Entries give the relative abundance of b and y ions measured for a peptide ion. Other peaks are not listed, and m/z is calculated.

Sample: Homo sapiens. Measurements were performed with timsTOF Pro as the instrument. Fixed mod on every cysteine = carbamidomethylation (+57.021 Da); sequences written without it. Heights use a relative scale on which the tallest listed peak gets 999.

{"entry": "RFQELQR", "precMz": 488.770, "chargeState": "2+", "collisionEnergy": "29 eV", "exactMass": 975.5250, "peak_mz": [303.18, 304.18, 416.26, 432.24, 545.30, 561.28, 673.36, 674.36, 802.42, 820.43], "i": [232, 212, 478, 142, 188, 999, 403, 885, 348, 599], "ann": ["y2", "b2", "y3", "b3", "y4", "b4", "y5", "b5", "b6", "y6"]}

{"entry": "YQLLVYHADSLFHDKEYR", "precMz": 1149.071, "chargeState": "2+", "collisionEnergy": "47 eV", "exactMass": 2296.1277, "peak_mz": [292.13, 405.21, 518.30, 595.32, 617.37, 710.35, 780.43, 847.41, 917.49, 988.53, 1103.55, 1107.56, 1194.59, 1380.65, 1450.74], "i": [908, 999, 620, 863, 741, 151, 954, 166, 151, 726, 772, 151, 363, 166, 484], "ann": ["b2", "b3", "b4", "y4", "b5", "y5", "b6", "y6", "b7", "b8", "b9", "y8", "y9", "y11", "b12"]}

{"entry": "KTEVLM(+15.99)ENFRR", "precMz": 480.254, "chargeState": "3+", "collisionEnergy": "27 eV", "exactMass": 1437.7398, "peak_mz": [296.67, 361.19, 434.71, 458.26, 481.24, 491.25, 540.78, 571.34, 592.33, 605.31, 655.83, 718.38, 721.37, 847.42, 981.49], "i": [825, 634, 739, 513, 721, 487, 295, 487, 408, 999, 356, 226, 556, 87, 356], "ann": ["y4^2+", "y5^2+", "y6^2+", "b4", "b8^2+", "y7^2+", "y8^2+", "b5", "y4", "y9^2+", "y10^2+", "b6", "y5", "b7", "y7"]}

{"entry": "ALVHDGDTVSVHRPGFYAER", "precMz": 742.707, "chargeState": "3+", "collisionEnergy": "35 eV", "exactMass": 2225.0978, "peak_mz": [421.26, 536.28, 547.78, 694.36, 708.33, 742.35, 817.41, 839.40, 845.92, 903.43, 926.46, 1021.50, 1026.50], "i": [714, 632, 357, 999, 418, 377, 622, 102, 265, 591, 245, 377, 601], "ann": ["b4", "b5", "b11^2+", "b13^2+", "b7", "y6", "y14^2+", "y7", "y15^2+", "y16^2+", "b17^2+", "y18^2+", "b19^2+"]}